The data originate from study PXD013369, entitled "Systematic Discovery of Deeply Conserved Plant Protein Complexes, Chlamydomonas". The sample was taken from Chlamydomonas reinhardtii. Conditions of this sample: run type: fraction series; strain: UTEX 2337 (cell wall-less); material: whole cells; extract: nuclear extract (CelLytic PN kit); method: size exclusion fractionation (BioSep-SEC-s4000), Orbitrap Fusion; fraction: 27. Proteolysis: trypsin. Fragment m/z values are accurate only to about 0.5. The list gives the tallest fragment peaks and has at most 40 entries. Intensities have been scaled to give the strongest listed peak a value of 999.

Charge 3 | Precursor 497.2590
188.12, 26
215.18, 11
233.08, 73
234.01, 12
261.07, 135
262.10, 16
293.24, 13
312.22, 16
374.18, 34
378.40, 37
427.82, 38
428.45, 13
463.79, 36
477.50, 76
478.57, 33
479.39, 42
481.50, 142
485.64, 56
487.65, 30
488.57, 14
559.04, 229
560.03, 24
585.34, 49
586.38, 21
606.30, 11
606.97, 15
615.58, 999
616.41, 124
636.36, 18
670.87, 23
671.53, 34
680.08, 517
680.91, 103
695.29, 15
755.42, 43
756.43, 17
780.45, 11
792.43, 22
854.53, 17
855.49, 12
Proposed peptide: MELYVVGLSWHR
Posterior probability: 0.99
Monoisotopic mass: 1488.7548 Da
Bond coverage: 8 of 11
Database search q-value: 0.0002
From protein: Glutamyl-tRNA reductase (HemA, Q9FPR7)
Organism: Chlamydomonas reinhardtii
Precursor neutral mass: 1488.755 Da
Order not fixed by the main ion series: S9-R12
Fragment ions: 585.34 -> y4, 755.42 -> y6, 378.40 -> y6++, 427.82 -> y7++, 477.50 -> y8++, 559.04 -> y9++, 615.58 -> y10++, 680.08 -> y11++, 261.07 -> b2, 374.18 -> b3, 636.36 -> b5, 792.43 -> b7, 670.87 -> y11-H2O++, 233.08 -> a2, 586.38 -> y4 13C, 756.43 -> y6 13C